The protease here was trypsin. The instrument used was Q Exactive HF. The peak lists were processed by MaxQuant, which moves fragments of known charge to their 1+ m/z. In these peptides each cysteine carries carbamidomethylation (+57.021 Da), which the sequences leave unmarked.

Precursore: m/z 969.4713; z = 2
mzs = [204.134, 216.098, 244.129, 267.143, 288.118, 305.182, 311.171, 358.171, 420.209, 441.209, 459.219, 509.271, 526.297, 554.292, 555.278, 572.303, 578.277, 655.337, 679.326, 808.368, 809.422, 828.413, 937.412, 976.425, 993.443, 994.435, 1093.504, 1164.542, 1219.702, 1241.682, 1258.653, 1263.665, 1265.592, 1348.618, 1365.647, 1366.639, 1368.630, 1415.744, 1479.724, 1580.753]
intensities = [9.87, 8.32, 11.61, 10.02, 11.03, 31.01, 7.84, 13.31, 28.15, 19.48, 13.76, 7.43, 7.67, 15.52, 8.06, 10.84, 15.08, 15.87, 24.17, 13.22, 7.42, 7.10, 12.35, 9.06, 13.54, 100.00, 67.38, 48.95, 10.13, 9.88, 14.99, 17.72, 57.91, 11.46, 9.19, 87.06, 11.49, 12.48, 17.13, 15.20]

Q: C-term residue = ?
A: Lysine [K].

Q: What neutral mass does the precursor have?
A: It comes to 1936.928 Da, via (m/z − 1.00728) × 2.

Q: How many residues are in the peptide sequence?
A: It has 20 residues.

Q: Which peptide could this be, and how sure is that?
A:
  SGVNTLTTAVGEETGTN(deam)TGK (99%)

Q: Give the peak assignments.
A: 204.13 is y(2) | 216.10 is internal NT | 244.13 is b(3) | 288.12 is internal ETG | 305.18 is y(3) | 358.17 is b(4) | 420.21 is y(4) | 441.21 is b(5)-18 | 459.22 is b(5) | 554.29 is b(6)-18 | 555.28 is b(6)-17 | 572.30 is b(6) | 578.28 is y(6) | 655.34 is b(7)-18 | 679.33 is y(7) | 808.37 is y(8) | 828.41 is b(9)-17 | 937.41 is y(9) | 976.43 is y(10)-18 | 994.44 is y(10) | 1093.50 is y(11) | 1164.54 is y(12) | 1265.59 is y(13) | 1348.62 is y(14)-18 | 1366.64 is y(14) | 1479.72 is y(15) | 1580.75 is y(16)

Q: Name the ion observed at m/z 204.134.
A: What appears at m/z 204.134 is y(2), namely the last 2 residues (GK), charge 1+.